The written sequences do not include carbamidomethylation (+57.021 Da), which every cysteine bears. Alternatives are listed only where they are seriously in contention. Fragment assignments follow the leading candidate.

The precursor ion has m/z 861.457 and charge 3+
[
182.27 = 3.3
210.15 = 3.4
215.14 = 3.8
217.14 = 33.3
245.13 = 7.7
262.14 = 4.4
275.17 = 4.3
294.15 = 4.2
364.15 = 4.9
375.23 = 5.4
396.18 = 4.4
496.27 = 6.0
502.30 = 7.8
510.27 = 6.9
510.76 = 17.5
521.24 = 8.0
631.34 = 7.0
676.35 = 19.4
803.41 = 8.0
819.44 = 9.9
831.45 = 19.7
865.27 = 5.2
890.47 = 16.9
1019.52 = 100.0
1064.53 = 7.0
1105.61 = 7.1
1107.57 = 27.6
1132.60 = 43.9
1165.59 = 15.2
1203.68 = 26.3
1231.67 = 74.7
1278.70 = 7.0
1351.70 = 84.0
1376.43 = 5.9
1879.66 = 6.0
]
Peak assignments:
  275.17 y2
  502.30 y4
  631.34 y5
  831.45 y7
  1107.57 y9
  1351.70 y11
  676.35 y11++
  819.44 b7
  890.47 b8
  1019.52 b9
  510.27 b9++
  1132.60 b10
  1231.67 b11
  803.41 b14-NH3++
  1203.68 a11
  245.13 int PF
  364.15 int YAE
  521.24 int PFFE
Best match: LRESGIYAEIVPFFESIENIQK [0.90]
Mods: none
Formula: C119H184N28O36
Explained intensity: 77%
Measured neutral mass: 2581.349 Da
Stretches of unproven order: L1-Y7, P12-F13, F14-E15, S16-I17, N19-I20, Q21-K22

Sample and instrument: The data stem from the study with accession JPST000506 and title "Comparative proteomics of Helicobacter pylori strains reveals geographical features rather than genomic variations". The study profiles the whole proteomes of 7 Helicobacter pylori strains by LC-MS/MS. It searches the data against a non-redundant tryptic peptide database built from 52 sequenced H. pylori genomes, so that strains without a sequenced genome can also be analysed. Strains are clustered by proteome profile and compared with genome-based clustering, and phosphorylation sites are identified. Bacterial cell lysates digested with trypsin, with phosphopeptide analysis; LC-MS/MS on Q Exactive and TripleTOF 5600 instruments. Experimental condition: organism: Helicobacter pylori. Protease for the digest: trypsin.